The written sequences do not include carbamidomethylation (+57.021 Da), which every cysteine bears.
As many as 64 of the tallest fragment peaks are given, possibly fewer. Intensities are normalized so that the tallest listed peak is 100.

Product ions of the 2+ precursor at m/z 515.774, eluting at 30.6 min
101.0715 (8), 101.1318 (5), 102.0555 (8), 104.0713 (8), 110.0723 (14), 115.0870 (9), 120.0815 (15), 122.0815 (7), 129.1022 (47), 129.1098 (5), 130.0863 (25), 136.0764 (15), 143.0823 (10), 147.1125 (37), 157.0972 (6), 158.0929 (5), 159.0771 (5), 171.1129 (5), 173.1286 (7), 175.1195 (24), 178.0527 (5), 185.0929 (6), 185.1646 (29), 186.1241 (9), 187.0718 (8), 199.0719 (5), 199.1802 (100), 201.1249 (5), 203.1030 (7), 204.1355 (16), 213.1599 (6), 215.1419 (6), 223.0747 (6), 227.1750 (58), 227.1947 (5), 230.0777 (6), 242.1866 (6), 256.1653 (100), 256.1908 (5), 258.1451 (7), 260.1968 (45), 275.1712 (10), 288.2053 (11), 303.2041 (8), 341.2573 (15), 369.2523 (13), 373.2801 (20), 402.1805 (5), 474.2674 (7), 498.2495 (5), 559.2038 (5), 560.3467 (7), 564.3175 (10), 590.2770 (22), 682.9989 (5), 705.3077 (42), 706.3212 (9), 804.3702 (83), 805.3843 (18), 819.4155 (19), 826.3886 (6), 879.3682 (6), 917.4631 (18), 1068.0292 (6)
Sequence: ILVDGEEQK (confidence 99%)
Mods: none
Calculated monoisotopic mass: 1029.5342 Da
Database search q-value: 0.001
Precursor neutral mass: 1029.533 Da
Stretches of unproven order: G5-E7
Fragment annotation:
y_1	147.1125
y_2	275.1712
y_5	590.2770
y_6	705.3077
y_7	804.3702
y_8	917.4631
b_2	227.1750
y_1-H2O	129.1022
y_1-NH3	130.0863
y_2-NH3	258.1451
a_2	199.1802
Q immonium	101.0715
E immonium	102.0555

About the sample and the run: The sample was taken from Marchantia polymorpha. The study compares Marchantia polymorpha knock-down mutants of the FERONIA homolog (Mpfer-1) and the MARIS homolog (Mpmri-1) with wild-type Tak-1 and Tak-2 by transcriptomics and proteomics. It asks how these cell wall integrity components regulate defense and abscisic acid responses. Recorded for this sample: run type: fraction series; material: thallus with rhizoids; pooled conditions: Tak-1, Tak-2, Mpfer-1, Mpmri-1; extract: strong cation exchange fractionation; fraction: SCX fraction 6. The peptides come from proteins digested with trypsin. MS/MS on Q Exactive Plus, fragmentation by HCD.